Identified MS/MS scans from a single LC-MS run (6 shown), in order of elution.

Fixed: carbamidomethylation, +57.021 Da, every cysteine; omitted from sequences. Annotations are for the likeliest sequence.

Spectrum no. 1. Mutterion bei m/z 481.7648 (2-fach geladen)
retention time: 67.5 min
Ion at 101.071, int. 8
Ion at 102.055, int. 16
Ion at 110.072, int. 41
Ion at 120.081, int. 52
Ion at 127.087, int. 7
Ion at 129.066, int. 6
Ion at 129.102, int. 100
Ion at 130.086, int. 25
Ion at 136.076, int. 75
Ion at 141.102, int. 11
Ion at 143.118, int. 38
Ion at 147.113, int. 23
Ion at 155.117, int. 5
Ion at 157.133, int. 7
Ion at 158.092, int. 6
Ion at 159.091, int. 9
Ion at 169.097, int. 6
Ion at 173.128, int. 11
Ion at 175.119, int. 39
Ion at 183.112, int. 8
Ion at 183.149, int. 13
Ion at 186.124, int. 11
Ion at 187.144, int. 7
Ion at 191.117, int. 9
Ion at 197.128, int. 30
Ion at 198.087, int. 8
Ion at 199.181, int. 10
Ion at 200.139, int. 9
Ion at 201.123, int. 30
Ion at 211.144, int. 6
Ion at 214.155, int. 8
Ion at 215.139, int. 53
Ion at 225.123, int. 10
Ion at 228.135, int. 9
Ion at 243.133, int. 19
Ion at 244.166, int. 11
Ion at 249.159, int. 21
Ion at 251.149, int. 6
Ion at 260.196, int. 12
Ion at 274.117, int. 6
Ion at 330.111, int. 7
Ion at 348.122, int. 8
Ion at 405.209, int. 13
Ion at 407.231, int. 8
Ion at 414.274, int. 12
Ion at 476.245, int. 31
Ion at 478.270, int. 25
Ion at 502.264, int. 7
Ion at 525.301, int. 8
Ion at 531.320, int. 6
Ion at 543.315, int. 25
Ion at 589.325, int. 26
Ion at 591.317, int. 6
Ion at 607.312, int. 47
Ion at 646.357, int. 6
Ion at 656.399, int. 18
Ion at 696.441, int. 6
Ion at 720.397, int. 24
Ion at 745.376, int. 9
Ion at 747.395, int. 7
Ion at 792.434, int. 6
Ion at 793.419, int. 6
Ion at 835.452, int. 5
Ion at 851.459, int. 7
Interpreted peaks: 147.113 y1; 260.196 y2; 407.231 y3; 478.270 y4; 607.312 y5; 720.397 y6; 243.133 b2; 129.102 y1-H2O; 130.086 y1-NH3; 414.274 y4-CH4SO; 543.315 y5-CH4SO; 656.399 y6-CH4SO; 225.123 b2-H2O; 102.055 a1; 215.139 a2; 330.111 int EAM[Oxidation]-H2O; 348.122 int EAM[Oxidation]
Proposed peptide: ELIEAM[Oxidation]LK
ID confidence: very high, 99%
Other candidates: none found
Bond coverage: 6 of 7
Protein: Lysosome membrane protein 2 (Scarb2, O35114)
Order not shown by the fragments: E1-L2

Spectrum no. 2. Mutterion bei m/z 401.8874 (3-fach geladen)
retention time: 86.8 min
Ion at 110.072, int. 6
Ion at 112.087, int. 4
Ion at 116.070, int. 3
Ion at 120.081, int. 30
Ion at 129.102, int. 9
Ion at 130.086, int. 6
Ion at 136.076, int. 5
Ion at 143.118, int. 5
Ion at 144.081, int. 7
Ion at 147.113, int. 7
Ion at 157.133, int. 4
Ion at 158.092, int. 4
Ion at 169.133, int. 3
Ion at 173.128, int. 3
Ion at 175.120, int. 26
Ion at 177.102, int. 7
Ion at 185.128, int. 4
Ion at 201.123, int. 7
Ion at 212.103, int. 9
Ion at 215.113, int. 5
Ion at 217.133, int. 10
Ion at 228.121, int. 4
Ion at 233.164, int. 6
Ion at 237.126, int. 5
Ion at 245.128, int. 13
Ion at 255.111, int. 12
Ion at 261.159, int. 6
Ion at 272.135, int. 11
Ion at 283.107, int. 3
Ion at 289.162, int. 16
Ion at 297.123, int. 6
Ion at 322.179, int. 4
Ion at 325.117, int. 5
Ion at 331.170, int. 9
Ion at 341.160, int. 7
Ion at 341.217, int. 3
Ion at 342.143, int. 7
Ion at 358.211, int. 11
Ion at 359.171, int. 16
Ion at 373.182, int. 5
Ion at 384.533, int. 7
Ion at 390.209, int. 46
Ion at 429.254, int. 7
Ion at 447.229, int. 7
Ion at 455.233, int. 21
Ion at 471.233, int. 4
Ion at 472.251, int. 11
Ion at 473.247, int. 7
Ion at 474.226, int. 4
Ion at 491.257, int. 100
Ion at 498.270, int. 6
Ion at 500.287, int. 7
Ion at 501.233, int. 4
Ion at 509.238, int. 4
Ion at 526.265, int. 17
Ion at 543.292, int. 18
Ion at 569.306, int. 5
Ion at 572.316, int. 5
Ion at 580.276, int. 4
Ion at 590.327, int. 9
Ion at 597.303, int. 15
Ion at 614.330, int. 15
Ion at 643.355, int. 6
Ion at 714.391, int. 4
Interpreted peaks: 175.120 y1; 289.162 y2; 390.209 y3; 491.257 y4; 590.327 y5; 212.103 b2; 359.171 b3; 472.251 b4; 543.292 b5; 614.330 b6; 158.092 y1-NH3; 272.135 y2-NH3; 373.182 y3-NH3; 473.247 y4-H2O; 474.226 y4-NH3; 237.126 y4-H2O(2+); 572.316 y5-H2O; 643.355 y6-H2O; 322.179 y6-H2O(2+); 714.391 y7-H2O; 341.160 b3-H2O; 342.143 b3-NH3; 455.233 b4-NH3; 526.265 b5-NH3; 597.303 b6-NH3; 157.133 int LA-CO; 173.128 int VT-CO; 185.128 int LA; 201.123 int VT; 217.133 int PF-CO; 233.164 int FL-CO; 245.128 int PF; 261.159 int FL; 358.211 int PFL; 500.287 int PFLAA; 112.087 imm. R-NH3; 120.081 imm. F
Proposed peptide: NPFLAAVTTNR
ID confidence: very high, 99%
Other candidates: none found
Bond coverage: 9 of 10
Protein: NADPH--cytochrome P450 reductase (Por, P37040)
Order not shown by the fragments: N1-P2

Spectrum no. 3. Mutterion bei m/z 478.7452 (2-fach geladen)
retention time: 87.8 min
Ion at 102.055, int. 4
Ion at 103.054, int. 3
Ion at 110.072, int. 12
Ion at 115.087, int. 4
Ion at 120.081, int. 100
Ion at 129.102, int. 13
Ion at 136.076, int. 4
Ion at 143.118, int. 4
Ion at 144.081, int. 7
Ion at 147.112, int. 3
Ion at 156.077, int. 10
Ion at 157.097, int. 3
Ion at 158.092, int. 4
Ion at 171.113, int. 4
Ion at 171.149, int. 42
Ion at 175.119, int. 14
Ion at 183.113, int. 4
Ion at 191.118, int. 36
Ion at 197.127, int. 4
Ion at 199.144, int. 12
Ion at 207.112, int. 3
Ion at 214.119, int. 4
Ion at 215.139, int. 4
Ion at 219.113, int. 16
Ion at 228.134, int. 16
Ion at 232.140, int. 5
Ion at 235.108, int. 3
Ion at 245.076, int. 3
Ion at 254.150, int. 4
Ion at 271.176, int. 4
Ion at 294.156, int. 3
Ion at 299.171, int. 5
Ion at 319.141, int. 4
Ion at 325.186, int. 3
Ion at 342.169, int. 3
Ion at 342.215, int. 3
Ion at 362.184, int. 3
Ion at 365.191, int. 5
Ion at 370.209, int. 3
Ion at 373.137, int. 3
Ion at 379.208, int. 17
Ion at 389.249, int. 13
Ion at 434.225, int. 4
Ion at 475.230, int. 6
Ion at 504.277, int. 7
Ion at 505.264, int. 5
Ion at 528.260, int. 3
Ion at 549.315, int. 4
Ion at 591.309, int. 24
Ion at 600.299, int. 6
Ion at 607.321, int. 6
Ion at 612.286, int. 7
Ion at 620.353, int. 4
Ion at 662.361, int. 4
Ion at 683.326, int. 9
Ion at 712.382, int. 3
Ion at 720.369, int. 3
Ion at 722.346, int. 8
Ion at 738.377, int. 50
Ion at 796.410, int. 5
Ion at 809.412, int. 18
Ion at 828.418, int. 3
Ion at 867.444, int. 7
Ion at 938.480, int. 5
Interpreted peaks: 175.119 y1; 389.249 y3; 504.277 y4; 591.309 y5; 738.377 y6; 809.412 y7; 219.113 b2; 158.092 y1-NH3; 271.176 y2-NH3; 720.369 y6-H2O; 191.118 a2; 197.127 int TL-H2O; 207.112 int FS-CO; 215.139 int TL; 235.108 int FS; 120.081 imm. F
Proposed peptide: FAFSDTLR
ID confidence: very high, 99%
Other candidates: none found
Bond coverage: 6 of 7
Protein: Laminin subunit alpha-3 (Lama3, Q61789)
Order not shown by the fragments: T6-L7
Likely also present: KVDQELDEVFGR (3+, m/z 478.91): 232.140 y2; 379.208 y3; 600.299 b5; 607.321 y5; 722.346 y6

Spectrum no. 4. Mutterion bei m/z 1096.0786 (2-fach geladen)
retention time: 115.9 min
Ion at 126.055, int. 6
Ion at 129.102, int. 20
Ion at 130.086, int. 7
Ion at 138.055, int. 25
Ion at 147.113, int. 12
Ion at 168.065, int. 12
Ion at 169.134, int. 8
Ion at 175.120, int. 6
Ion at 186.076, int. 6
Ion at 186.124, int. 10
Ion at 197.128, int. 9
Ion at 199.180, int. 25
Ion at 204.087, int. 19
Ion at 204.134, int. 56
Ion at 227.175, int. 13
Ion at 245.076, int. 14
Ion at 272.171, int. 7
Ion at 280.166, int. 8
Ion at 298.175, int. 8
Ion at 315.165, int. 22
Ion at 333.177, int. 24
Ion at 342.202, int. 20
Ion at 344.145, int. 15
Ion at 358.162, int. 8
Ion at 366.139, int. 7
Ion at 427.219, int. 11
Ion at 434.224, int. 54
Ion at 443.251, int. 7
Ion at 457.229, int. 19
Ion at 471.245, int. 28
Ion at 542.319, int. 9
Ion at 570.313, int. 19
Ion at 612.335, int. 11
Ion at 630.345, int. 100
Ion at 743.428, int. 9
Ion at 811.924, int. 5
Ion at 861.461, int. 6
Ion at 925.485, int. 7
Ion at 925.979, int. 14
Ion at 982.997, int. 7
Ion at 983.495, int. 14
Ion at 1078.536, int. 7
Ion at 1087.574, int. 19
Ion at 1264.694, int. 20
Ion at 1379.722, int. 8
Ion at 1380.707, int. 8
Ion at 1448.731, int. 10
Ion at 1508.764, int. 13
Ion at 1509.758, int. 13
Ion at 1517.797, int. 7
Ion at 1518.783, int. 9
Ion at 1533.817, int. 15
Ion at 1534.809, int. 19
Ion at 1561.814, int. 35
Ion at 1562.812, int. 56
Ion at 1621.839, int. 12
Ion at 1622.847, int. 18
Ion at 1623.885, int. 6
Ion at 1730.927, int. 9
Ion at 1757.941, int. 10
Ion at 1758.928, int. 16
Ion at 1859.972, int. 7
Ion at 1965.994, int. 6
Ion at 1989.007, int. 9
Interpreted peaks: 147.113 y1; 204.134 y2; 333.177 y3; 434.224 y4; 630.345 y6; 743.428 y7; 1264.694 y11; 1379.722 y12; 1508.764 y13; 1621.839 y14; 925.485 y16(2+); 982.997 y17(2+); 227.175 b2; 342.202 b3; 471.245 b4; 570.313 b5; 1448.731 b12; 1561.814 b13; 1757.941 b15; 129.102 y1-H2O; 130.086 y1-NH3; 186.124 y2-H2O; 315.165 y3-H2O; 612.335 y6-H2O; 199.180 a2; 443.251 a4; 542.319 a5; 1533.817 a13; 1087.574 prec-NH3(2+); 169.134 int PV-CO; 197.128 int PV; 245.076 int DE; 280.166 int PVT-H2O; 298.175 int PVT; 344.145 int DEV; 358.162 int IDE; 427.219 int PVTE; 457.229 int IDEV; 983.495 y17(2+)+i; 1509.758 y13+i; 1534.809 a13+i; 1562.812 b13+i; 1622.847 y14+i
Proposed peptide: LIDEVIEDTRYTLPVTEGK
ID confidence: very high, 99%
Other candidates: none found
Bond coverage: 13 of 18
Protein: Myoferlin (Myof, Q69ZN7)
Order not shown by the fragments: T9-T12, P14-V15

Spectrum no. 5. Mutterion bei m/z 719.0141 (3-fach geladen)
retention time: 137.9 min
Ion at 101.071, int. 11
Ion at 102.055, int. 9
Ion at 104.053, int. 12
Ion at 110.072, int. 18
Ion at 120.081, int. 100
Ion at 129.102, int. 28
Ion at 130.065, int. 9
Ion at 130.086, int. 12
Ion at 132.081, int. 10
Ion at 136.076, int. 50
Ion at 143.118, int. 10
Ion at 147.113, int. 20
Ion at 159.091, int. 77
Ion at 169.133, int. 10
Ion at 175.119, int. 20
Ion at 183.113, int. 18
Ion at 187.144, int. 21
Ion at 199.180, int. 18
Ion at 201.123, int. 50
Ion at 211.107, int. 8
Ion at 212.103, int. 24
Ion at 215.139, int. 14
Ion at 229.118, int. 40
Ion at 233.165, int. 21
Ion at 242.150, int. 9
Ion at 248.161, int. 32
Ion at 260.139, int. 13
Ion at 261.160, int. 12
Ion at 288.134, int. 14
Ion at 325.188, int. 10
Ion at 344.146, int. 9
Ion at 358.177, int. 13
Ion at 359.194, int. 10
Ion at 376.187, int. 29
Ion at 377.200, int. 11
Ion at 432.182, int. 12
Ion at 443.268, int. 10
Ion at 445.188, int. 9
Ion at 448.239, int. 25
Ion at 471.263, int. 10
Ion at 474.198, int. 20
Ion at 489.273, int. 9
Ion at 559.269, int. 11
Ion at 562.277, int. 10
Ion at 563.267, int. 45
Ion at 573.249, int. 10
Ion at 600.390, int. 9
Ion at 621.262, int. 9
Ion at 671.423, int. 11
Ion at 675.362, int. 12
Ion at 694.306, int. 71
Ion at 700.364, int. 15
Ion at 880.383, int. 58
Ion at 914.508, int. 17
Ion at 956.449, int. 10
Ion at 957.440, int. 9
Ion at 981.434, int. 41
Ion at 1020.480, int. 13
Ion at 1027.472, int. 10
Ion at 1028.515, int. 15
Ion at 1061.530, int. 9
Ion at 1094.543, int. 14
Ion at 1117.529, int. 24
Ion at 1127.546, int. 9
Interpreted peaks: 147.113 y1; 248.161 y2; 377.200 y3; 448.239 y4; 563.267 y5; 694.306 y6; 880.383 y7; 981.434 y8; 229.118 b2; 376.187 b3; 489.273 b4; 129.102 y1-H2O; 130.086 y1-NH3; 359.194 y3-H2O; 432.182 y7-NH3(2+); 211.107 b2-H2O; 358.177 b3-H2O; 471.263 b4-H2O; 700.364 b6-H2O; 102.055 a1; 201.123 a2; 187.144 int TL-CO; 215.139 int TL; 233.165 int FI-CO; 242.150 int IQ; 260.139 int TW-CO; 261.160 int FI; 288.134 int TW; 344.146 int LDD; 101.071 imm. Q; 104.053 imm. M; 120.081 imm. F; 159.091 imm. W
Proposed peptide: EVFIQTLDDLTWMDAETK
ID confidence: very high, 99%
Other candidates: none found
Bond coverage: 11 of 17
Protein: Neprilysin (Mme, Q61391)
Order not shown by the fragments: E1-V2, Q5-L10

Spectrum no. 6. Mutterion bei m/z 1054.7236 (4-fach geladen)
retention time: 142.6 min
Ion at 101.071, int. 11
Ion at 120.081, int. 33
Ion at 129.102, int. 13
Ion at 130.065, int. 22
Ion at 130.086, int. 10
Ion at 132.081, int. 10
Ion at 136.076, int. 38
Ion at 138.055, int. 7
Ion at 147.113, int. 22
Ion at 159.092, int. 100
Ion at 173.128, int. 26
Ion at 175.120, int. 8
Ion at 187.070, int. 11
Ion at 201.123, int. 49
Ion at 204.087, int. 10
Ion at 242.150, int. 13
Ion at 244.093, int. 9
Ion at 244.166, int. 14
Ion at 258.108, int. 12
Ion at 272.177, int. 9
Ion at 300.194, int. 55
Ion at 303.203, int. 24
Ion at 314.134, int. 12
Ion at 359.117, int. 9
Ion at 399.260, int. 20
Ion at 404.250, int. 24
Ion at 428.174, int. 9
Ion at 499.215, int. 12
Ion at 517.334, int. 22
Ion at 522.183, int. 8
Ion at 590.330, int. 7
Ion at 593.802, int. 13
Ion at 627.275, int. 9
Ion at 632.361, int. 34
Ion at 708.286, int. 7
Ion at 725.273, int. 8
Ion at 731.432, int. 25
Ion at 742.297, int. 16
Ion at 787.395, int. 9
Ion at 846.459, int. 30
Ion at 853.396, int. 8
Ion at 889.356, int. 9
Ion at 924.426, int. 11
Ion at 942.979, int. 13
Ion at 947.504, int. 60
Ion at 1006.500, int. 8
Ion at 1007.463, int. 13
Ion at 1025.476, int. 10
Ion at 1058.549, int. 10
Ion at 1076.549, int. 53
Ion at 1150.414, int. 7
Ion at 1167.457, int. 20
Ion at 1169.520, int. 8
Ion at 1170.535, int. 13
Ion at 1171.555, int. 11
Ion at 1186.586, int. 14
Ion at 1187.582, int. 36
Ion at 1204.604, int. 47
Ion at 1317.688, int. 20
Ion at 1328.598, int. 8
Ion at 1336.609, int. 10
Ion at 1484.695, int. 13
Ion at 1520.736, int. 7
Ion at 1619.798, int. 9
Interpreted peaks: 147.113 y1; 303.203 y3; 404.250 y4; 517.334 y5; 632.361 y6; 731.432 y7; 846.459 y8; 947.504 y9; 1076.549 y10; 1204.604 y11; 1317.688 y12; 201.123 b2; 300.194 b3; 399.260 b4; 853.396 b7; 924.426 b8; 1025.476 b9; 129.102 y1-H2O; 130.086 y1-NH3; 1186.586 y11-H2O; 1187.582 y11-NH3; 593.802 y11-H2O(2+); 1007.463 b9-H2O; 1170.535 b10-H2O; 173.128 a2; 187.070 int GE; 242.150 int LQ; 244.093 int QD; 258.108 int QE; 314.134 int DPT; 359.117 int GEGD; 428.174 int PTDN; 499.215 int PTDNA; 627.275 int PTDNAQ; 101.071 imm. Q; 120.081 imm. F; 136.076 imm. Y; 159.092 imm. W
Proposed peptide: SLVVFCM[Oxidation]ATYGEGDPTDNAQDFYDWLQETDVDLTGVK
ID confidence: high, 90%
Other candidates: none found
Bond coverage: 17 of 36
Protein: NADPH--cytochrome P450 reductase (Por, P37040)
Order not shown by the fragments: S1-L2, F5-M7, Y10-W25, G35-V36

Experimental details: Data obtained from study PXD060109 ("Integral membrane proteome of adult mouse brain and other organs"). Sample species: Mus musculus. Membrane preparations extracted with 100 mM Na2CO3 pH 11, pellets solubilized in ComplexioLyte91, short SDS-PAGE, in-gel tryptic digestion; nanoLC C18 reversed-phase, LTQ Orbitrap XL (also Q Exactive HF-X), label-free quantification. Conditions of this sample: genotype: wild type; material: lung; extract: integral membrane fraction (carbonate-extracted); time: adult. The sample was digested using trypsin.